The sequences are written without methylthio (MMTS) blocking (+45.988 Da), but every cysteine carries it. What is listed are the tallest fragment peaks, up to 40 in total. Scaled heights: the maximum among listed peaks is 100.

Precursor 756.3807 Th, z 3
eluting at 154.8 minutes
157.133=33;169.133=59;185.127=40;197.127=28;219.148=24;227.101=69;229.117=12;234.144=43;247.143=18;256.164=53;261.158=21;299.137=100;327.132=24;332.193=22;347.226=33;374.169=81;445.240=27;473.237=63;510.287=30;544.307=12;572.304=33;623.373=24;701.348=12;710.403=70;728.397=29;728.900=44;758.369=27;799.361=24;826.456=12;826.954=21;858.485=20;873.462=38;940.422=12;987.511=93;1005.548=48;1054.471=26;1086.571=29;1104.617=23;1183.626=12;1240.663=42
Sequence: YYPEFVVEGPVNYSLYISK
Assignment confidence: high, 99%
Other candidates: none
Mods: none
Formula: C110H155N21O31
Theoretical neutral mass: 2266.1198 Da
Precursor error: +0.2 ppm
Share of listed intensity explained: 53%
Organism: Saccharomyces cerevisiae
Order not fixed by the main ion series: P3-V6, V7-E8, S18-K19
Explained peaks: 234.144 y2, 299.137 a2, 327.132 b2, 347.226 y3, 374.169 PEF internal, 473.237 PEFV internal, 510.287 y4, 572.304 PEFVV internal, 623.373 y5, 701.348 PEFVVE internal, 710.403 y6, 799.361 b6, 873.462 y7, 987.511 y8, 1086.571 y9, 1183.626 y10, 1240.663 y11

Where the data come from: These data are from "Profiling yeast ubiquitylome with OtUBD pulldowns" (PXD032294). Sample: Saccharomyces cerevisiae. Experimental condition: material: whole cell lysate, affinity pulldown eluate; medium: YPD; time: mid-exponential phase. Enzymatic digestion was performed using trypsin. Data acquired on Q Exactive.